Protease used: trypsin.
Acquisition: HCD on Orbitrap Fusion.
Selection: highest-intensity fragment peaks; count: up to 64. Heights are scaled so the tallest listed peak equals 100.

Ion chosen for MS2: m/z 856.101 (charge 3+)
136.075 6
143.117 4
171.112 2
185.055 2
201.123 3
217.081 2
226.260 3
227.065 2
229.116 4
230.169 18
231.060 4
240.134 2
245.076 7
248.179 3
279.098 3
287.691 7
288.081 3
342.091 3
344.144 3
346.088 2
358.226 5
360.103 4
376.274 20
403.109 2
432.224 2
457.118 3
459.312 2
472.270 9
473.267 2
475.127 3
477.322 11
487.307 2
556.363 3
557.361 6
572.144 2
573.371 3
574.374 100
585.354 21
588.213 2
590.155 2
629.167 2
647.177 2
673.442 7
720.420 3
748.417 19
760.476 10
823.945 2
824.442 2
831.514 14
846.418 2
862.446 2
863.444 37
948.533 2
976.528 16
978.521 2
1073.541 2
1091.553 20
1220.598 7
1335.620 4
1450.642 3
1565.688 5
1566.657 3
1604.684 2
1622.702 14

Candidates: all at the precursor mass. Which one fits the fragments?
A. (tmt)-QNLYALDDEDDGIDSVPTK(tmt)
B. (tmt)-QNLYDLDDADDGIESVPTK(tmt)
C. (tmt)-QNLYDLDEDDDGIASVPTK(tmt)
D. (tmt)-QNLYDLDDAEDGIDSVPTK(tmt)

The peptide is (tmt)-QNLYDLDEDDDGIASVPTK(tmt) (C).

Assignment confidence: firm
Annotated peaks: Imm-Y at 136.08, internal GI-CO at 143.12, internal GI at 171.11, internal DL-CO at 201.12, internal DE-CO at 217.08, internal DE-H2O at 227.07, internal DL at 229.12, whole tag at 230.17, internal DD at 231.06, internal DE at 245.08, internal YD at 279.10, y3(2+) at 287.69, internal DDG at 288.08, internal DED-H2O at 342.09, internal DLD at 344.14, internal DDD at 346.09, b1 at 358.23, internal DED at 360.10, y1 at 376.27, internal DDDG at 403.11, y2-H2O at 459.31, b2 at 472.27, internal DEDD at 475.13, y2 at 477.32, y3-H2O at 556.36, a3 at 557.36, y3 at 574.37, b3 at 585.35, y4 at 673.44, a4 at 720.42, b4 at 748.42, y5 at 760.48, y6 at 831.51, b5-NH3 at 846.42, b5 at 863.44, a6 at 948.53, b6 at 976.53, b7-H2O at 1073.54, b7 at 1091.55, b8 at 1220.60, b9 at 1335.62, b10 at 1450.64, b11 at 1565.69, b12-H2O at 1604.68, b12 at 1622.70